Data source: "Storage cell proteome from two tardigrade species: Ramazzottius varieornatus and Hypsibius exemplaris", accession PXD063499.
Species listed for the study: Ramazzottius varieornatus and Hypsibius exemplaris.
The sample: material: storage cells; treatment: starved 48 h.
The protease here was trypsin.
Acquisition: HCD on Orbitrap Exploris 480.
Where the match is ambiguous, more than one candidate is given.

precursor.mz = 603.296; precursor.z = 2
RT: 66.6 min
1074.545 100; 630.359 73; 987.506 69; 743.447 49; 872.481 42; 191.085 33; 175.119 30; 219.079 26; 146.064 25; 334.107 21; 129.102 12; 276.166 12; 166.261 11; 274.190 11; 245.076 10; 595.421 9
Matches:
1) MSDEINEIVR [99%]
Modifications: none
Chemical formula: C49H84N14O19S
Theoretical neutral mass: 1204.5758 Da
Source protein: Vinculin (RvY_00232, A0A1D1UCH8)
Residues whose order the peaks leave open: N6-I8
Fragment matches: 175.119 = y1; 274.190 = y2; 630.359 = y5; 743.447 = y6; 872.481 = y7; 987.506 = y8; 1074.545 = y9; 219.079 = b2; 334.107 = b3; 191.085 = a2; 245.076 = int. DE